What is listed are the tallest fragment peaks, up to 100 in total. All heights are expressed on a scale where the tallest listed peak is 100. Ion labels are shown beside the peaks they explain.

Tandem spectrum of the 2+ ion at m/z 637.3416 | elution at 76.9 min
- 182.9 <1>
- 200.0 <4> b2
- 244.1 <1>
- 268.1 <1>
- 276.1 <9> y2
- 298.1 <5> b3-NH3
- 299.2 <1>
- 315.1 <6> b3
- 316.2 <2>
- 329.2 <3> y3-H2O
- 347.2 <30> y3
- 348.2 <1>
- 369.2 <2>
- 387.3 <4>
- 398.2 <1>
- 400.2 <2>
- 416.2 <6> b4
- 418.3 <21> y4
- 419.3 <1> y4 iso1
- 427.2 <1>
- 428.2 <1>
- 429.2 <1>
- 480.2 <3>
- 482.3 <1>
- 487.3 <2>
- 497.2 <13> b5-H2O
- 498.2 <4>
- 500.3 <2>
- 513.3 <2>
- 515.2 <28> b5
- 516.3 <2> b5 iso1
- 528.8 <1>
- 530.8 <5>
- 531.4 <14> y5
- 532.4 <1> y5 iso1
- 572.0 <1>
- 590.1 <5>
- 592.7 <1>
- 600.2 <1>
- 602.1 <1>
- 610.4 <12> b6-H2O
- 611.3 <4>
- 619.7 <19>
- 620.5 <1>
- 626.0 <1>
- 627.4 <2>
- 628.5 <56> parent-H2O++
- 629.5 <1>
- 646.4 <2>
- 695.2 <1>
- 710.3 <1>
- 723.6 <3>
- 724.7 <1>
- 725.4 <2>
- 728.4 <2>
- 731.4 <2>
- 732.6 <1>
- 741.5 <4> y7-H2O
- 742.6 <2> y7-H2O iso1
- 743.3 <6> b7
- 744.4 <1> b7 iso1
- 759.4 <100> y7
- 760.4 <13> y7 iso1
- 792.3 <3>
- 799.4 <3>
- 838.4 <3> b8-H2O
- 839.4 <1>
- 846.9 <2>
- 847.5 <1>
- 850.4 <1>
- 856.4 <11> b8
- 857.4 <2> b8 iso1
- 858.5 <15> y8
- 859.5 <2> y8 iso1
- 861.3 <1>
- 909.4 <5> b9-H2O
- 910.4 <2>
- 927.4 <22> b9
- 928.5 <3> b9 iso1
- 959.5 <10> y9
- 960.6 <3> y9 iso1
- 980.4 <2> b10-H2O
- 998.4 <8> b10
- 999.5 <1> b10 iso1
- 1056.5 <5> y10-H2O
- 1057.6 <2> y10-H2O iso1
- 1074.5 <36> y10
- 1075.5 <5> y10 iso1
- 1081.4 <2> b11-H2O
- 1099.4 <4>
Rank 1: AQDTVLDLAATR
Estimated confidence: 99%
Formula: C53H92N16O20 | Monoisotopic mass: 1272.6674 Da | Error: +1.0 ppm | Share of listed intensity explained: 81% | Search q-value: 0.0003 | Observed mass: 1272.669 Da

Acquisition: The proteins had been digested by trypsin. MS instrument: LTQ Orbitrap | fragmentation: CID. The fragment scans are low resolution (about ±0.5 m/z).